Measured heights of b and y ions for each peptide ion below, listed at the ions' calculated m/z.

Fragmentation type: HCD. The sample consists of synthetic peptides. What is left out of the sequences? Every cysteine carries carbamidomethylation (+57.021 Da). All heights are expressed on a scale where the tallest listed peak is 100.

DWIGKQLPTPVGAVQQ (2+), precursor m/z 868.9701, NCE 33
147.0764 23 y(1)
275.1350 27 y(2)
302.1135 100 b(2)
374.2034 7 y(3)
415.1976 20 b(3)
472.2191 7 b(4)
502.2620 3 y(5)
520.2822 3 b(9)(2+)
600.3140 7 b(5)
601.3304 3 y(6)
618.3428 4 b(11)(2+)
646.8535 6 b(12)(2+)
682.3721 9 b(13)(2+)
698.3832 23 y(7)
728.3726 19 b(6)
799.4308 3 y(8)
841.4567 40 b(7)
896.4836 14 y(9)
938.5094 3 b(8)
1009.5677 3 y(10)
1039.5571 17 b(9)
1235.6783 4 b(11)
1265.7212 2 y(12)
1322.7427 4 y(13)
1363.7368 4 b(13)

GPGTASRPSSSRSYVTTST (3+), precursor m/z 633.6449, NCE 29
120.0655 55 y(1)
155.0815 38 b(2)
207.0975 53 y(2)
212.1030 23 b(3)
308.1452 5 y(3)
313.1506 7 b(4)
384.1878 2 b(5)
409.1929 2 y(4)
571.2891 4 b(12)(2+)
588.2806 9 y(11)(2+)
627.3209 7 b(7)
696.3367 10 b(14)(2+)
714.8575 4 y(13)(2+)
724.3737 2 b(8)
745.8710 42 b(15)(2+)
758.3735 19 y(14)(2+)
793.8921 45 y(15)(2+)
796.3948 66 b(16)(2+)
811.4057 7 b(9)
844.4159 25 y(16)(2+)
846.9186 100 b(17)(2+)
872.9266 96 y(17)(2+)
890.4346 60 b(18)(2+)
1272.6067 3 y(12)

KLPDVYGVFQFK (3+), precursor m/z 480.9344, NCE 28
147.1128 8 y(1)
242.1863 6 b(2)
285.1577 9 y(4)(2+)
294.1812 39 y(2)
334.6920 4 y(5)(2+)
358.7025 3 b(6)(2+)
387.2133 7 b(7)(2+)
422.2398 15 y(3)
444.7343 9 y(7)(2+)
454.2660 23 b(4)
553.3344 80 b(5)
569.3082 90 y(4)
668.3766 19 y(5)
716.3978 6 b(6)
725.3981 100 y(6)
773.4192 40 b(7)
872.4876 10 b(8)
888.4614 14 y(7)

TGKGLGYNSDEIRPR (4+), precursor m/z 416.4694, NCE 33
159.0764 4 b(2)
175.1190 10 y(1)
214.6400 2 y(3)(2+)
257.6528 1 b(6)(2+)
271.1821 35 y(4)(2+)
272.1717 24 y(2)
287.1714 3 b(3)
335.7034 45 y(5)(2+)
344.1928 7 b(4)
393.2169 15 y(6)(2+)
428.2728 2 y(3)
436.7329 65 y(7)(2+)
457.2769 4 b(5)
493.7543 100 y(8)(2+)
502.2671 2 y(13)(3+)
514.2984 28 b(6)
521.2742 2 y(14)(3+)
541.3569 5 y(4)
575.2860 13 y(9)(2+)
603.7968 22 y(10)(2+)
660.3387 6 y(11)(2+)
670.3995 3 y(5)
677.3617 6 b(7)
688.8495 28 y(12)(2+)
785.4265 2 y(6)
872.4584 1 y(7)
986.5014 1 y(8)

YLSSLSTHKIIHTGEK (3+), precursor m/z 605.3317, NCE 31
147.1128 5 y(1)
276.1554 2 y(2)
277.1547 12 b(2)
333.1768 4 y(3)
434.2245 8 y(4)
531.8063 1 y(9)(2+)
571.2834 8 y(5)
625.8462 7 y(11)(2+)
682.3882 5 y(12)(2+)
684.3675 5 y(6)
725.9042 8 y(13)(2+)
769.4203 100 y(14)(2+)
769.9199 93 b(14)(2+)
797.4516 6 y(7)
825.9623 14 y(15)(2+)
925.5466 5 y(8)
1062.6055 2 y(9)